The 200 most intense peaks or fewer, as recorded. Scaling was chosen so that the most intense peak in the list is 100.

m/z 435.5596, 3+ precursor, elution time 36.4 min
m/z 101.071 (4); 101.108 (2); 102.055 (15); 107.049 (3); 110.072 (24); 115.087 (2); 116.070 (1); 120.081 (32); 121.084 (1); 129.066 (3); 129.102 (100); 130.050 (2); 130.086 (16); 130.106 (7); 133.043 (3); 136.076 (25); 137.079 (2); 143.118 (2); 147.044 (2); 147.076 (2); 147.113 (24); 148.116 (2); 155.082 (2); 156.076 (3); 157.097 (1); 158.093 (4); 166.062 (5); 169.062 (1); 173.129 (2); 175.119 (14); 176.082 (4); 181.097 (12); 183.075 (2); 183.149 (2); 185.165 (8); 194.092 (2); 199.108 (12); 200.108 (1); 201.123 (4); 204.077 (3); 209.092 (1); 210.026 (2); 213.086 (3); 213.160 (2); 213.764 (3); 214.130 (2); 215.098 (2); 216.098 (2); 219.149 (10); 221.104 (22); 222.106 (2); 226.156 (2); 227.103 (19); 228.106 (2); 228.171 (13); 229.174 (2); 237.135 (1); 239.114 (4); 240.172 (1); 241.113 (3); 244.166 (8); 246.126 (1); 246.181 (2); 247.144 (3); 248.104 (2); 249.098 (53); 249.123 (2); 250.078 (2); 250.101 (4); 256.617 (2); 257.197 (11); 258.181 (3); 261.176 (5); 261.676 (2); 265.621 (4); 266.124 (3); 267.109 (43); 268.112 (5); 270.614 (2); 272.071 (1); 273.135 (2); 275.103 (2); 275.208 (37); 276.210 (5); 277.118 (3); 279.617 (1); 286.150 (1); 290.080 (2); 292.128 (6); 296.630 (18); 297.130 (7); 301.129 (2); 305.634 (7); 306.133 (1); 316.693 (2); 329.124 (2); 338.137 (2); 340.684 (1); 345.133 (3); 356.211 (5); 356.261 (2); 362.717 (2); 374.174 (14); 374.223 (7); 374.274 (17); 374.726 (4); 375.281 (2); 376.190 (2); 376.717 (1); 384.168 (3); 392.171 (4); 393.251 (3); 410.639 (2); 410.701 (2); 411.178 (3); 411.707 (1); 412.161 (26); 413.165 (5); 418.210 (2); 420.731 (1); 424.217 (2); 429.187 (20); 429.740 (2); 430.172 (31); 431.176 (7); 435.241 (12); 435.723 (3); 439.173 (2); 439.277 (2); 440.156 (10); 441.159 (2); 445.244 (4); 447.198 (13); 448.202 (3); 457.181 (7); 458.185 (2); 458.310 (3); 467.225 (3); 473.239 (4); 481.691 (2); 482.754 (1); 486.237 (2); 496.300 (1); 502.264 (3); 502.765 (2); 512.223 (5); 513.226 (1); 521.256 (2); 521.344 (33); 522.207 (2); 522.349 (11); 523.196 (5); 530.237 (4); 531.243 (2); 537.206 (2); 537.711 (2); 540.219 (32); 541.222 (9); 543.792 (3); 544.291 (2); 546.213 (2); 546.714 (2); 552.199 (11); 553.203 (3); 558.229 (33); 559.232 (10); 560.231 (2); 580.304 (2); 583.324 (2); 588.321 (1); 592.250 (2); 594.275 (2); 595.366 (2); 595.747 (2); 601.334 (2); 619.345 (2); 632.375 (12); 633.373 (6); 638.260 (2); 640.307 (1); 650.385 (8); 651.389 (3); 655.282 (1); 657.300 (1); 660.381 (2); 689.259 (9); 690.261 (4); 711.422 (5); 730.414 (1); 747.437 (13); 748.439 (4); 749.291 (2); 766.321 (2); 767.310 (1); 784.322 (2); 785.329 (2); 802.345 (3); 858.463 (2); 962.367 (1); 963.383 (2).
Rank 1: EHYQPEFVKK - 99%
Theoretical neutral mass: 1303.6561 Da | Mass error: +0.7 ppm | Matched intensity: 66% | Bonds covered: 8 of 9 | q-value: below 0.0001 | Precursor neutral mass: 1303.657 Da | Stretches of unproven order: E1-H2
Matched peaks:
mz,ion
101.071,imm. Q
101.108,imm. K
102.055,a(1)
110.072,imm. H
120.081,imm. F
121.084,imm. F isotope
129.102,y(1)-H2O
130.086,y(1)-NH3
130.106,y(1)-H2O isotope
136.076,imm. Y
137.079,imm. Y isotope
147.113,y(1)
148.116,y(1) isotope
199.108,int PE-CO
209.092,int PE-H2O
219.149,int FV-CO
227.103,int PE
228.106,int PE isotope
228.171,int VK
229.174,int VK isotope
239.114,a(2)
247.144,int FV
249.098,b(2)-H2O
249.123,int EF-CO
250.101,b(2)-H2O isotope
257.197,y(2)-H2O
258.181,y(2)-NH3
261.176,y(4)++
261.676,y(4)++ isotope
267.109,b(2)
268.112,b(2) isotope
270.614,b(4)-H2O++
273.135,int HY-CO
275.208,y(2)
276.210,y(2) isotope
277.118,int EF
279.617,b(4)++
292.128,int YQ
301.129,int HY
316.693,y(5)-H2O++
374.223,y(6)++
374.274,y(3)
374.726,y(6)++ isotope
375.281,y(3) isotope
412.161,b(3)-H2O
413.165,b(3)-H2O isotope
429.187,int HYQ
429.740,y(7)-NH3++
430.172,b(3)
431.176,b(3) isotope
473.239,int PEFV
521.344,y(4)
522.349,y(4) isotope
530.237,a(4)
531.243,a(4) isotope
540.219,b(4)-H2O
541.222,b(4)-H2O isotope
558.229,b(4)
559.232,b(4) isotope
560.231,b(4) 2nd isotope
601.334,int PEFVK
632.375,y(5)-H2O
633.373,y(5)-H2O isotope
638.260,b(5)-NH3
650.385,y(5)
651.389,y(5) isotope
655.282,b(5)
730.414,y(6)-NH3
747.437,y(6)
748.439,y(6) isotope
766.321,b(6)-H2O
784.322,b(6)
858.463,y(7)-NH3
Likely also present: IVEC(cam)IHC(cam)GC(cam)R (3+), giving y(1) 175.119, b(2) 213.160, y(3) 392.171, y(4) 552.199, y(5) 689.259, y(6) 802.345

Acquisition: The sample comes from Dreissena rostriformis bugensis. For digestion, trypsin was used. Acquisition was done on Q Exactive HF-X.